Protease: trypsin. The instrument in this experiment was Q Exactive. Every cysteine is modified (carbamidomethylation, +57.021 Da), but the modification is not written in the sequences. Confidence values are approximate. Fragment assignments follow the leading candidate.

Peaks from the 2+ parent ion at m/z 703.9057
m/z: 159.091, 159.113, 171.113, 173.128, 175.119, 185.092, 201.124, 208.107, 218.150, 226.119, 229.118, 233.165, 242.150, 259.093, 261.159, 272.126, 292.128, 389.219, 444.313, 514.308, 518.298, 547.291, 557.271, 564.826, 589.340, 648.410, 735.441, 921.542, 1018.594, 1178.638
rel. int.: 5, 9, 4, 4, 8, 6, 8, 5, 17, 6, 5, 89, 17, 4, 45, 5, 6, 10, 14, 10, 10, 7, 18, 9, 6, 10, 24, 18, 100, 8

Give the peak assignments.
  218.150 y2+ +AK
  648.410 y6+
  735.441 y7+ +S
  921.542 y9+ +SV
  1018.594 y10+ +P
  261.159 b2+ +FL
  389.219 b3+ +Q
  201.124 y2-NH3+
  564.826 y11-H2O++
  233.165 a2+
  185.092 internal-PS
  226.119 internal-QP
  242.150 internal-LQ
  292.128 internal-SGF

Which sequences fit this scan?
{"FLQPSVSGFLLAK": "99%"}

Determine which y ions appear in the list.
y2, y6, y7, y9 and y10.

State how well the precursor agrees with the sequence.
The error is -0.1 ppm, given a calculated m/z of 703.9057.

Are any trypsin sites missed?
None were missed.